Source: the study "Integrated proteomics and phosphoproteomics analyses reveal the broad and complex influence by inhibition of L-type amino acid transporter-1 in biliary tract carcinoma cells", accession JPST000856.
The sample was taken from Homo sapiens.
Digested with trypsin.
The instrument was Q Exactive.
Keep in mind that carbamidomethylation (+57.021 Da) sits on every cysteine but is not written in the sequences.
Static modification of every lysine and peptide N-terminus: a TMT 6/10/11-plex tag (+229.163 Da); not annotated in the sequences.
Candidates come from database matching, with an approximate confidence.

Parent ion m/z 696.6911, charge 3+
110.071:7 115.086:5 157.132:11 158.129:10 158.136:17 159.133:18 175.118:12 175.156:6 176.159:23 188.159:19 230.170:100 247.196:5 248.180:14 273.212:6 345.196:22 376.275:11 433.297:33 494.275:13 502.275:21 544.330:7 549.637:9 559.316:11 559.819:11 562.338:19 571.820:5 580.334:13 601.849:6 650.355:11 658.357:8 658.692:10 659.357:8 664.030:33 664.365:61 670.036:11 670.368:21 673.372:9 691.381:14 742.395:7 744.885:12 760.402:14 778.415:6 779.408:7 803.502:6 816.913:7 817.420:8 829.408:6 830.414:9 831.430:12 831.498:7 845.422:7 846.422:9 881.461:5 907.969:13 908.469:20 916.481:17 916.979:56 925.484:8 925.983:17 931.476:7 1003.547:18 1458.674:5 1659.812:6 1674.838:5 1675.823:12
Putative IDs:
- DKEGDRAS[Phospho]EEGK 99%
Modified residues: phosphorylation on S8
Calculated mass: 2087.0505 Da
Intensity explained: 44%
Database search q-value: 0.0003
Protein match: E3 ubiquitin-protein ligase HUWE1 (HUWE1, Q7Z6Z7)
Order not shown by the fragments: K2-E3, G4-D5, R6-S8
Peak identities: [(230.170, "whole tag"), (664.365, "prec-H3PO4^3 M+1"), (433.297, "y2"), (664.030, "prec-H3PO4^3"), (345.196, "b1"), (502.275, "b5^2"), (562.338, "y3"), (1003.547, "b5"), (691.381, "y4"), (760.402, "y5-H3PO4"), (494.275, "y7-H3PO4^2"), (376.275, "y1"), (650.355, "b8-H3PO4^2"), (673.372, "y4-H2O"), (659.357, "KEGD internal"), (544.330, "y3-H2O"), (831.498, "b3"), (803.502, "a3")]